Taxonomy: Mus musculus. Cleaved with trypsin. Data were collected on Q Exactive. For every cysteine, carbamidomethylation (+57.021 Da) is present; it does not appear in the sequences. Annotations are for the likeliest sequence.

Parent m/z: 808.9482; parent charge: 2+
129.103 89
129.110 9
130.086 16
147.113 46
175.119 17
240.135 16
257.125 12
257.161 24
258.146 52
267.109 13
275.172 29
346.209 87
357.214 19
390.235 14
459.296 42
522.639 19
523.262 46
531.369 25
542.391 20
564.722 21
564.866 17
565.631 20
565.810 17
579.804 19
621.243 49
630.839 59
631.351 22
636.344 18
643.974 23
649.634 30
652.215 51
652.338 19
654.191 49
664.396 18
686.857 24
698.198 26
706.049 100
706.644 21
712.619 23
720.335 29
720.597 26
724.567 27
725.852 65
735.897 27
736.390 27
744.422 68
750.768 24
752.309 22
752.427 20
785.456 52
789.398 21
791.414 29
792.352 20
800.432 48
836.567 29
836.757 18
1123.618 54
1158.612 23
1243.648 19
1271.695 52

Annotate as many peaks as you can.
129.103 y1-H2O
130.086 y1-NH3
147.113 y1
257.161 y2-H2O
258.146 y2-NH3
275.172 y2
346.209 y3
357.214 b3
459.296 y4
523.262 b9 2+
579.804 b10 2+
630.839 y11 2+
636.344 b11 2+
652.338 b6
686.857 y12-NH3 2+
735.897 b13 2+
789.398 b7
800.432 parent-NH3 2+
1123.618 y10
1158.612 b10
1243.648 y11-NH3
1271.695 b11

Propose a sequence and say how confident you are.
VKEHGTHQQLLAQK, confident

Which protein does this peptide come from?
Phosphatidylcholine translocator ABCB4 (Abcb4, P21440), residues 1247 to 1260; the same sequence is also encoded elsewhere (other genes: 2).

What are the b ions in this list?
b3, b6, b7, b9, b10, b11 and b13.

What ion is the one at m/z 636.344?
The ion b11 2+ accounts for m/z 636.344: the first 11 residues (VKEHGTHQQLL), charge 2+.

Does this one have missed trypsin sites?
1 missed, following K2.